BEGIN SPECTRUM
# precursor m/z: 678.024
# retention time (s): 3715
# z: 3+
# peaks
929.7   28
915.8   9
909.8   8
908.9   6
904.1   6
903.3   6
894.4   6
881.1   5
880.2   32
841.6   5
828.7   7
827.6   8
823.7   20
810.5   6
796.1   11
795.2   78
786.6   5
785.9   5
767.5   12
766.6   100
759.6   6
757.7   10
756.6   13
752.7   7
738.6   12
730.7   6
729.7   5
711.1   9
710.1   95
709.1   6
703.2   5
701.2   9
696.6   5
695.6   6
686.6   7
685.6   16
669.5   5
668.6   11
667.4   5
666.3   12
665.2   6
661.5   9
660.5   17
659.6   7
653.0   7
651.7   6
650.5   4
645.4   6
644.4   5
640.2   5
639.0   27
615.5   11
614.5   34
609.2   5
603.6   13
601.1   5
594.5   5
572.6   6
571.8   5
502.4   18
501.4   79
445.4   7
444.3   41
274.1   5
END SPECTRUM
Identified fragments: 444.3 y4; 501.4 y5; 614.5 y6; 685.6 y7; 756.6 y8; 827.6 y9; 915.8 y18^2; 603.6 b11^2; 639.0 b12^2; 710.1 b14^2; 766.6 b15^2; 795.2 b16^2; 823.7 b17^2; 880.2 b18^2; 929.7 b19^2; 738.6 y8-H2O; 445.4 y4+i; 502.4 y5+i; 615.5 y6+i; 686.6 y7+i
Candidate: MAGVSKEEMLEAAAIGGLVR
Match probability: 99%
Modified residues: none
Elemental formula: C86H150N24O28S2
Share of listed intensity explained: 68%
Bond coverage: 10 of 19

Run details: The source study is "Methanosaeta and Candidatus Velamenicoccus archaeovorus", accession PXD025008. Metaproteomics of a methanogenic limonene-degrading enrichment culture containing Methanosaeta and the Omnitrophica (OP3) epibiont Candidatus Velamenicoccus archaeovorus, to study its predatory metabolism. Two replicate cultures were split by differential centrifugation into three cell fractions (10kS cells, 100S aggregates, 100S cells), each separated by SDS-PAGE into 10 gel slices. Proteins were cut into peptides with trypsin. MS instrument: LTQ Orbitrap Velos | fragmentation: CID. Fragment m/z values are accurate only to about 0.5.